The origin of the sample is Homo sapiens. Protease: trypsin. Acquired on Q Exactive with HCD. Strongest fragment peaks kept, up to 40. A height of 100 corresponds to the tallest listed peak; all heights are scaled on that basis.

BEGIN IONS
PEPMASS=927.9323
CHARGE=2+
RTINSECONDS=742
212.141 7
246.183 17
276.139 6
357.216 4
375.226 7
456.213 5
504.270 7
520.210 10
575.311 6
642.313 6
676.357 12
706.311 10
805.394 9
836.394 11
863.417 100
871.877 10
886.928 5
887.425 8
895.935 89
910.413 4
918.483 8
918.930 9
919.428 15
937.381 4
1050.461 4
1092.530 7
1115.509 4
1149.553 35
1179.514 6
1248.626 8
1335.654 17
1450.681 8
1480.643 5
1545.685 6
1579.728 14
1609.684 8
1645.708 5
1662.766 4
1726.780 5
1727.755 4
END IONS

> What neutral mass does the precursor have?
The expression (m/z − 1.00728) × 2 evaluates to 1853.850 Da.

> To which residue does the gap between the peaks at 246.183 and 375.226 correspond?
The spacing of 129.043 matches glutamate (E), whose residue mass is 129.043.

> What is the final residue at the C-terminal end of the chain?
It is lysine (K).

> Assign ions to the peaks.
212.141 b2-CH4SO, 246.183 y2, 276.139 b2, 357.216 y3-H2O, 375.226 y3, 456.213 b4-CH4SO, 504.270 y4, 520.210 b4, 575.311 y5, 642.313 b6-CH4SO, 676.357 y6, 706.311 b6, 805.394 y7, 895.935 parent-CH4SO²⁺, 918.483 y8, 918.930 parent-H2O²⁺, 919.428 parent-H2O²⁺ isotope, 937.381 b8, 1050.461 b9, 1092.530 y9, 1115.509 b10-CH4SO, 1149.553 y10, 1179.514 b10, 1248.626 y11, 1335.654 y12, 1450.681 y13, 1480.643 b13, 1545.685 b14-CH4SO, 1579.728 y14, 1609.684 b14, 1662.766 y15-CH4SO

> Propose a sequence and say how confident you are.
KM(+15.99)EDSVGC(+71.04)LETAEEVK
Reliability: high, 90%

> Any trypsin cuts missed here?
1, namely after K1.

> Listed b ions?
b2, b4, b6, b8, b9, b10, b13 and b14.

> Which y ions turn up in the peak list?
y2, y3, y4, y5, y6, y7, y8, y9, y10, y11, y12, y13 and y14.

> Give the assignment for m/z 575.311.
Ion y5 is the peak at m/z 575.311: the last 5 residues (AEEVK), charge 1+.